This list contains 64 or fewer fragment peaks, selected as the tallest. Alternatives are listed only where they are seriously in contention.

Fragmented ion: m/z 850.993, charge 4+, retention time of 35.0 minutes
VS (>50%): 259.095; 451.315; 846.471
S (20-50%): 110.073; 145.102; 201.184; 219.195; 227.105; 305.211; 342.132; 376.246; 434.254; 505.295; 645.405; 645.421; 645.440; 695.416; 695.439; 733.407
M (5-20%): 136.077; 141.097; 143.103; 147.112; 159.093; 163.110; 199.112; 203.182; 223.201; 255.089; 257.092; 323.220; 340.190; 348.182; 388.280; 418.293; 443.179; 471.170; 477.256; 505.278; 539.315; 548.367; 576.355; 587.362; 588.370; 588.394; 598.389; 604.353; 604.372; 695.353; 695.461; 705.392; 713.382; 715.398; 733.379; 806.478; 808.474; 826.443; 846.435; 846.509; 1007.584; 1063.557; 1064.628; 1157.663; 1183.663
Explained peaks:
y1 +K(+304.21)	451.315
y2 +P	548.367
y3 +P	645.421
y3^2+	323.220
b1 +(+304.21)-E	434.254
b2 +A	505.295
b3 +V	604.353
b4 +E	733.407
b5 +L	846.471
b8 +PLT	1157.663
b4-H2O	715.398
a3	576.355
imm(H)	110.073
imm(Y)	136.077
intact tag	305.211
Assignment: (+304.21)-EAVELPLTHPELYEDIGIK(+304.21)PPK(+304.21) [0.90]
Modified residues: an iTRAQ 8-plex tag on the N-terminus, an iTRAQ 8-plex tag on K19 and an iTRAQ 8-plex tag on K22
Elemental formula: C136[13C]21H254N35[15N]3O44
Calculated mass: 3399.9422 Da
Explained intensity: 33%
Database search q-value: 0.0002
Order not shown by the fragments: P6-T8, H9-K19

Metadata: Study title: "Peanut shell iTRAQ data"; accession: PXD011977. Species sampled: Arachis hypogaea. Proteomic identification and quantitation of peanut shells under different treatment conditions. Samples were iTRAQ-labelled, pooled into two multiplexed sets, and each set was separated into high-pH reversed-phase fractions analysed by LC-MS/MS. Protein cleavage by trypsin. The instrument was TripleTOF 5600.